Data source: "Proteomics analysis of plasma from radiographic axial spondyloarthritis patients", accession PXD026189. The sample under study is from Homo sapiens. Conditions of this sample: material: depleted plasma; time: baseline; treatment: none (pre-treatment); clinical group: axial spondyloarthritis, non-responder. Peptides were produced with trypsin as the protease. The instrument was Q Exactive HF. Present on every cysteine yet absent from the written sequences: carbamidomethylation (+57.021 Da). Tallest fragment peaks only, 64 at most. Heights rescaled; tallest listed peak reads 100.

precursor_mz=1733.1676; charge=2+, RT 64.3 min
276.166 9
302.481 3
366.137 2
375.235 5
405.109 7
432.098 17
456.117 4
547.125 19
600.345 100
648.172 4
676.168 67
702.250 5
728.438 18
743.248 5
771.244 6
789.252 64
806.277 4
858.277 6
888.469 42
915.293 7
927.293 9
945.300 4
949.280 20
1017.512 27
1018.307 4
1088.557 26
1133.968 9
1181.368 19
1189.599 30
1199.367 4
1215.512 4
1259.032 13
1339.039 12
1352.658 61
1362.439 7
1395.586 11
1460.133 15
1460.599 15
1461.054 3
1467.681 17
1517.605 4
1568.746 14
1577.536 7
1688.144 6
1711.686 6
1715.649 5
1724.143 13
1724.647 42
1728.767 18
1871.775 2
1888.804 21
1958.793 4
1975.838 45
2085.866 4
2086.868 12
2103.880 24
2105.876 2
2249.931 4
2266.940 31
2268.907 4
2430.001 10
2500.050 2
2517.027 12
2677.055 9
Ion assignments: 276.166 y2 | 375.235 y3 | 600.345 y5 | 728.438 y6 | 888.469 y7 | 1017.512 y8 | 1088.557 y9 | 1189.599 y10 | 1352.658 y11 | 1467.681 y12 | 1568.746 y13 | 1728.767 y14 | 1888.804 y15 | 1975.838 y16 | 2103.880 y17 | 2266.940 y18 | 1133.968 y18 2+ | 2430.001 y19 | 1215.512 y19 2+ | 2517.027 y20 | 1259.032 y20 2+ | 2677.055 y21 | 1339.039 y21 2+ | 1395.586 y22 2+ | 1517.605 y24 2+ | 432.098 b3 | 547.125 b4 | 676.168 b5 | 789.252 b6 | 949.280 b7 | 1199.367 b9 | 1362.439 b10 | 1577.536 b12 | 1871.775 y15-NH3 | 1958.793 y16-NH3 | 2085.866 y17-H2O | 2086.868 y17-NH3 | 2249.931 y18-NH3 | 2500.050 y20-NH3 | 771.244 b6-H2O | 1018.307 b8-H2O | 1181.368 b9-H2O | 648.172 a5 | 1724.143 prec-H2O 2+ | 1724.647 prec-NH3 2+ | 405.109 internal CDE
Likeliest peptide: CQ[-17.0265]CDELCSYYQSCCTDYTAECKPQVTR
Certainty: 90%
Molecular formula: C139H209N39O53S6; Bond coverage: 22 of 26; Protein match: Vitronectin (VTN, P04004); Position in protein: 38-64; Species: Homo sapiens; Observed mass: 3464.321 Da